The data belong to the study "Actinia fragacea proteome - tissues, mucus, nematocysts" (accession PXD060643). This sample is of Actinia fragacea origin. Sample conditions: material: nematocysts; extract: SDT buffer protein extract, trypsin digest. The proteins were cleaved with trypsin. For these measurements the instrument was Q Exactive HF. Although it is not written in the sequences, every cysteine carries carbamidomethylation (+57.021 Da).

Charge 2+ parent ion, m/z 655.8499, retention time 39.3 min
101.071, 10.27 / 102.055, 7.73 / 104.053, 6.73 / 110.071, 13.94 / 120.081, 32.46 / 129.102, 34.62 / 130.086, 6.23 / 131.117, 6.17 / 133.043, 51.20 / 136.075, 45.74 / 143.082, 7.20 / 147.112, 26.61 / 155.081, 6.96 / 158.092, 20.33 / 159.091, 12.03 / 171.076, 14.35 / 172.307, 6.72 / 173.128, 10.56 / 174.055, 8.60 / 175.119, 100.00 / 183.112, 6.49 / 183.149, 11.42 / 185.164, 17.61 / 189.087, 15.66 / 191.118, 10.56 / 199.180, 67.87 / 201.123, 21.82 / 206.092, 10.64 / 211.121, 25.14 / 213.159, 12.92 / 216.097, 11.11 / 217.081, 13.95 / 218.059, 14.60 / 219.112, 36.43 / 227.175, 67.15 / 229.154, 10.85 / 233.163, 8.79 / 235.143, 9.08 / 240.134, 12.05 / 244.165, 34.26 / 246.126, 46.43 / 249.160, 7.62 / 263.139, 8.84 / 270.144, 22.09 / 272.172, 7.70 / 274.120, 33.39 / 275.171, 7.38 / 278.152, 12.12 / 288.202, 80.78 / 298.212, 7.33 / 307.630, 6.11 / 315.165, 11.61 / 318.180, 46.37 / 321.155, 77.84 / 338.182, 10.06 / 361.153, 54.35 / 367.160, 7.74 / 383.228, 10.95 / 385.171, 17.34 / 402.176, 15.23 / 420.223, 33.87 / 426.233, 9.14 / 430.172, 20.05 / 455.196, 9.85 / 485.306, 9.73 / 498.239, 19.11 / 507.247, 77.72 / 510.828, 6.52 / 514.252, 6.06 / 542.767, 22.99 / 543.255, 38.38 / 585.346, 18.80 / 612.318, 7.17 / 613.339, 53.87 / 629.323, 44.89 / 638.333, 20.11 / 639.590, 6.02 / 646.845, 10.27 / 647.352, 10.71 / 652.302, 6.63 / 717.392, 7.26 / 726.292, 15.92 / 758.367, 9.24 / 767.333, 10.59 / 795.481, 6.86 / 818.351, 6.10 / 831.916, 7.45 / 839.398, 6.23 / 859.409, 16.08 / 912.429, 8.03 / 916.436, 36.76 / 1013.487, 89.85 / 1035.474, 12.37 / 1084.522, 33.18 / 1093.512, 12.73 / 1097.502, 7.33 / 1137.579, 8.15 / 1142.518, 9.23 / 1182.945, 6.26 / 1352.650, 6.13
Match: LIAPGTEPEDIR
Confidence: near certain, 99%
PTMs: none
Molecular formula: C57H95N15O20
Theoretical neutral mass: 1309.6878 Da
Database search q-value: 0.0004
Protein match: L-fucose kinase-like (LOC116306898, A0A6P8J0C0)
Protein positions: 663-674
Order taken from the database: P8-D10
Interpreted peaks: 175.119 y1, 288.202 y2, 629.323 y5, 758.367 y6, 859.409 y7, 916.436 y8, 1013.487 y9, 507.247 y9²⁺, 1084.522 y10, 542.767 y10²⁺, 227.175 b2, 298.212 b3, 158.092 y1-NH3, 498.239 y9-H2O²⁺, 199.180 a2, 646.845 p-H2O²⁺, 385.171 int. PGTE, 102.055 immonium E, 647.352 p-H2O²⁺ iso1